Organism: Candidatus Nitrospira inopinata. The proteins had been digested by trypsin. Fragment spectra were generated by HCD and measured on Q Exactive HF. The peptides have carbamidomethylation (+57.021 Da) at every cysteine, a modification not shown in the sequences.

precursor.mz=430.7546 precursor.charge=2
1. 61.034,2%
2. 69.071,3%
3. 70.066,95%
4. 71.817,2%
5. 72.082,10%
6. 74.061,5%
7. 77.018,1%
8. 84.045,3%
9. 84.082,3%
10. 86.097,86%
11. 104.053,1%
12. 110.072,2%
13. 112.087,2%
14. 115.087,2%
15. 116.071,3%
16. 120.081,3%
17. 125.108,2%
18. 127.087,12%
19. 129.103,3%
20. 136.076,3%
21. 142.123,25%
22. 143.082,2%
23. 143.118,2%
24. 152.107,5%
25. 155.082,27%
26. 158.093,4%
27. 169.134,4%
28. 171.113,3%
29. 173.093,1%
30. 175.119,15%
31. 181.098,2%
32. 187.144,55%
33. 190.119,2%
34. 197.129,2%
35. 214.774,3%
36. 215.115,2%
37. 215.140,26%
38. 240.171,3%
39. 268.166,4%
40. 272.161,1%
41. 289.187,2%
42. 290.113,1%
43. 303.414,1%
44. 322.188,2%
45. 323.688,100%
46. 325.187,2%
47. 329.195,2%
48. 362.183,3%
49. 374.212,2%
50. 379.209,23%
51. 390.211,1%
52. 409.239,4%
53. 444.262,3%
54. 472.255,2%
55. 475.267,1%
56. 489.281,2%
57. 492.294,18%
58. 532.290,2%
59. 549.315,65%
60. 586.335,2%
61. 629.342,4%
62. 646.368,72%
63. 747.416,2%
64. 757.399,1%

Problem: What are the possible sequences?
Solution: ITPGIGFR
How sure: very strong, 99%

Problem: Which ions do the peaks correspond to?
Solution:
175.119 → y1
322.188 → y2
379.209 → y3
492.294 → y4
549.315 → y5
646.368 → y6
323.688 → y6++
747.416 → y7
374.212 → y7++
215.140 → b2
158.093 → y1-NH3
362.183 → y3-NH3
475.267 → y4-NH3
532.290 → y5-NH3
629.342 → y6-NH3
197.129 → b2-H2O
187.144 → a2
127.087 → internal PG-CO
143.118 → internal GI-CO
155.082 → internal PG
171.113 → internal GI
268.166 → internal PGI
325.187 → internal PGIG
472.255 → internal PGIGF
70.066 → Imm-P
74.061 → Imm-T
86.097 → Imm-L/I
112.087 → Imm-R-NH3
120.081 → Imm-F

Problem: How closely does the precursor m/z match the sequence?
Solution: That is an error of +3.6 ppm, since the calculated m/z is 430.7531.

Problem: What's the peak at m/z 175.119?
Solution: The peak at m/z 175.119 is y1: the last residue (R), charge 1+.

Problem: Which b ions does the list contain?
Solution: b2.

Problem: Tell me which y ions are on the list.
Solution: y1, y2, y3, y4, y5, y6 and y7.